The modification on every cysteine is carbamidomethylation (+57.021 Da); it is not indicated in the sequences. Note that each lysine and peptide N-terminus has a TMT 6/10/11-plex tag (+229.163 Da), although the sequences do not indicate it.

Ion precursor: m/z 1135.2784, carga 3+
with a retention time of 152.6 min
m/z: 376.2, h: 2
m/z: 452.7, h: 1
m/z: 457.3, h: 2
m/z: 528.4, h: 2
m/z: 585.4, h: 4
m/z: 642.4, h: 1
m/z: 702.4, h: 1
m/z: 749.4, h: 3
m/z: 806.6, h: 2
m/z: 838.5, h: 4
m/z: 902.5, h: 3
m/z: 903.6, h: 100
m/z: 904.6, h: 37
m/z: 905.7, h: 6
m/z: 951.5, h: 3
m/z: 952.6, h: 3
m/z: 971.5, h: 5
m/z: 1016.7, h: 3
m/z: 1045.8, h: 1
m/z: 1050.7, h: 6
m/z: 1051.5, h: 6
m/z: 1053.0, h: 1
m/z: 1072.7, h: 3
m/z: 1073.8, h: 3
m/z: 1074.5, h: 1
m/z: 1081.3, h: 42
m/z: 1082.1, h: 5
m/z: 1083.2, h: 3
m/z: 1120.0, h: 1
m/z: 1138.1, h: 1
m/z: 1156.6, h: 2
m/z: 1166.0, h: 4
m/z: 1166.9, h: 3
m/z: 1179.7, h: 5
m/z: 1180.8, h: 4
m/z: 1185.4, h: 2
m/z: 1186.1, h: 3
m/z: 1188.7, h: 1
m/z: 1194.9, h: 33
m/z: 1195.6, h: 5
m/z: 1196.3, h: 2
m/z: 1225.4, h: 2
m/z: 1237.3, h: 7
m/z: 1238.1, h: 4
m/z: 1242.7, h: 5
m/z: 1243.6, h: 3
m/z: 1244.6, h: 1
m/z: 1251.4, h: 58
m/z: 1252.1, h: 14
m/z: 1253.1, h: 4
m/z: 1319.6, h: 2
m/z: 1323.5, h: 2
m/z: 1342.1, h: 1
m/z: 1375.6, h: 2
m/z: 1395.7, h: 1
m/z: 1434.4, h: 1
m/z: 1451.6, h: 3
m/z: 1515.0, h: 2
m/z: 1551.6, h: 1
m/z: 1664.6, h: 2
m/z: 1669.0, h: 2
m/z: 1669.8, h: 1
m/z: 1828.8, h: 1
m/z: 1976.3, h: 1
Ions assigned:
- y4, 749.4
- y6 +PG, 903.6
- y7 +L, 1016.7
- b2 +QV, 457.3
- b3 +Q, 585.4
- b4 +G, 642.4
- b6 +PV, 838.5
- b7 +L, 951.5
- b8 +V, 1050.7
- b9 +E, 1179.7
- b13, 1669.0
- b17^2, 1081.3
- b19^2 +LG, 1166.0
- b20^2 +G, 1194.9
- b21^2 +L, 1251.4
- y6 13C, 904.6
- b9 13C, 1180.8
Suggested sequence: QVQGPVLVEDTCLCFNALGGLPGPYIK
Probability: 99%
PTMs: only the fixed ones
Chemical formula: C148[13C]8H249N35[15N]2O43S2
Calculated monoisotopic mass: 3402.8086 Da
Precursor mass error: +1.4 ppm
Bonds covered: 13 of 26
Source protein: Inosine triphosphate pyrophosphatase (ITPA, Q9BY32)
Species: Homo sapiens
Measured neutral mass: 3402.813 Da

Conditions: Sample: Homo sapiens. Conditions of this sample: fraction: 18. Digested with trypsin. Recorded with CID fragmentation (instrument: Orbitrap Fusion Lumos). Fragment tolerance: 0.5 m/z.